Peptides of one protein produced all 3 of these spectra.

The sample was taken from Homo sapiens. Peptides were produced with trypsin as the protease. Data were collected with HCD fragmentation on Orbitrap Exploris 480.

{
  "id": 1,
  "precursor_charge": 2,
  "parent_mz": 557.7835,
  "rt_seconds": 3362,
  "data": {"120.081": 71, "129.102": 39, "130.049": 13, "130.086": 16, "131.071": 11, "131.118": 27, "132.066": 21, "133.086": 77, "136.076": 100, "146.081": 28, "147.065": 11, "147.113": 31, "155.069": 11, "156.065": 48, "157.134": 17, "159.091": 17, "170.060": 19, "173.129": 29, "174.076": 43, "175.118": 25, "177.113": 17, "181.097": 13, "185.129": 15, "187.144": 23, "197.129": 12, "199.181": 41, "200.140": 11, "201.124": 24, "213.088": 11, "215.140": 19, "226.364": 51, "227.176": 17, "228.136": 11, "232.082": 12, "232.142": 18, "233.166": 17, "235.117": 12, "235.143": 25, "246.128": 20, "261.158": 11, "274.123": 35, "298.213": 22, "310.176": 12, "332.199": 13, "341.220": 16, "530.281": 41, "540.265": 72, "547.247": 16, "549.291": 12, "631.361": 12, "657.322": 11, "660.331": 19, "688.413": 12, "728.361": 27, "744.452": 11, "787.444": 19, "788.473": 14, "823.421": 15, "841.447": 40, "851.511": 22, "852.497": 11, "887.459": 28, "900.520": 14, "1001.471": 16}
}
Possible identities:
1. LC(+57.02)LAAFEYK, probability 99%
Fragment ions: 120.081 F immonium; 129.102 y1-H2O; 130.086 y1-NH3; 136.076 Y immonium; 147.113 y1; 246.128 a2; 274.123 b2; 310.176 y2; 657.322 y5; 728.361 y6; 841.447 y7; 1001.471 y8

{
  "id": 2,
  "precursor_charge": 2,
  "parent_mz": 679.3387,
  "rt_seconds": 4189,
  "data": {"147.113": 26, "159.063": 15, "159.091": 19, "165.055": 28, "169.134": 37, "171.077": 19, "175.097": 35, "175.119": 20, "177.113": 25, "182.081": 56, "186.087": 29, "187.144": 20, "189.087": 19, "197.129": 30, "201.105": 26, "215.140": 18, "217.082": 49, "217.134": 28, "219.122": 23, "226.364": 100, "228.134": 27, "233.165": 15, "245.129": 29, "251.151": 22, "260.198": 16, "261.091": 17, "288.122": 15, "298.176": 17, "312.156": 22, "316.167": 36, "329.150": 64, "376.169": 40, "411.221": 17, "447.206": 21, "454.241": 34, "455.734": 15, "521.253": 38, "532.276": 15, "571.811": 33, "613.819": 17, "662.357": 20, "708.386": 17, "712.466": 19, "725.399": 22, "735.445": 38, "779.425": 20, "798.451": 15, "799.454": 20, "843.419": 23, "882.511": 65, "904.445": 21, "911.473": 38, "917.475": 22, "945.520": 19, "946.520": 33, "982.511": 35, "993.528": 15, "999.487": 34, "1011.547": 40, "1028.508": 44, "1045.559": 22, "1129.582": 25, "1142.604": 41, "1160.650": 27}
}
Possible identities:
1. MPFAWTAVHLAN, probability 99%
Fragment ions: 159.091 W immonium; 186.087 y2-H2O; 201.105 a2; 376.169 b3; 447.206 b4; 454.241 y4; 521.253 b9^2; 613.819 y11^2; 725.399 y7; 904.445 b8; 911.473 y8; 982.511 y9; 1129.582 y10

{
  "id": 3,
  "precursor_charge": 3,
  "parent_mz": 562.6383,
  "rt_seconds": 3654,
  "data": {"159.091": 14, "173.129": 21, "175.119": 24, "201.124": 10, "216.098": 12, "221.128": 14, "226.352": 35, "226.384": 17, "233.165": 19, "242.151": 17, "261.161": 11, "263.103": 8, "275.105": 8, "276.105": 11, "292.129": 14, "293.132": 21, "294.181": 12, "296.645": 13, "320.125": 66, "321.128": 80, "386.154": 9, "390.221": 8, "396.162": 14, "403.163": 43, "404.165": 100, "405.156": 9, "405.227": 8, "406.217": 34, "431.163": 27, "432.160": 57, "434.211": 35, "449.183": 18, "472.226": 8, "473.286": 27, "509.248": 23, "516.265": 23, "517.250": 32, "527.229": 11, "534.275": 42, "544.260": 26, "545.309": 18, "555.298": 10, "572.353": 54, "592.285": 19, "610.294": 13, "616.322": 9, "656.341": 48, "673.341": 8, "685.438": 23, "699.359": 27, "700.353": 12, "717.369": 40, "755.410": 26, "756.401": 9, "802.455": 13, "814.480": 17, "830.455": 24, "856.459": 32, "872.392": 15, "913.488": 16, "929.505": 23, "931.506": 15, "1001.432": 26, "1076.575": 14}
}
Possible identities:
1. SGFRPATLTVTNFFK, probability 99%
Fragment ions: 221.128 y3^2; 292.129 b3; 294.181 y2; 555.298 y4; 616.322 b6; 656.341 y5; 699.359 b7-H2O; 717.369 b7; 755.410 y6; 802.455 a8; 830.455 b8; 856.459 y7; 913.488 b9-H2O; 931.506 b9

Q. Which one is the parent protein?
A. Dedicator of cytokinesis protein 6 (DOCK6, Q96HP0).